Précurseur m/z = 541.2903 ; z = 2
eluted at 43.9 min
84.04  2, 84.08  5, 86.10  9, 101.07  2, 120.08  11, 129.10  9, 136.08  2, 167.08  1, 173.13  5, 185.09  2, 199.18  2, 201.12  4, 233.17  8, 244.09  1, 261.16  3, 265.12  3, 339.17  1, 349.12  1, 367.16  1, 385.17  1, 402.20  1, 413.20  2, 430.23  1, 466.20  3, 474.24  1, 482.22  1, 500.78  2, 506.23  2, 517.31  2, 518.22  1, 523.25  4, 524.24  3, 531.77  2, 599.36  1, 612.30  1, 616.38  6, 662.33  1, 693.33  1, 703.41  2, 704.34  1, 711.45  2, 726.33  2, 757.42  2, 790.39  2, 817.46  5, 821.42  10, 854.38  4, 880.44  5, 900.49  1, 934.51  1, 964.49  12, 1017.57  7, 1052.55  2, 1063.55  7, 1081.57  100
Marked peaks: Imm-Q-NH3 (84.04) | Imm-K-NH3 (84.08) | Imm-L/I (86.10) | Imm-Q (101.07) | Imm-F (120.08) | y2-CH4SO (201.12) | a2 (233.17) | b2 (261.16) | y2 (265.12) | internal-SNM(ox) (349.12) | y4-CH4SO (402.20) | y4 (466.20) | b8-NH3²⁺ (474.24) | b4 (517.31) | b5-NH3 (599.36) | b5 (616.38) | y6 (693.33) | b6 (703.41) | y7-CH4SO (757.42) | b7 (817.46) | y7 (821.42) | b8-CH4SO (900.49) | y8 (934.51) | b8 (964.49) | precursor (1081.57)
Putative peptide: FLKQVSNM(ox)V
Reliability: near certain
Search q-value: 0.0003; Protein's organism: Homo sapiens; Precursor neutral mass: 1080.566 Da

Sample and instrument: Source organism: Homo sapiens. Sample conditions: run type: fraction series; strain: SK-N-MC expressing HLA-A*02:01; material: cells; health: Ewing sarcoma; treatment: untreated; extract: HLA class I peptides (bb7.2 immunoprecipitation); fraction: 1. Enzyme field: none; sample not digested. Acquisition was done on Orbitrap Fusion.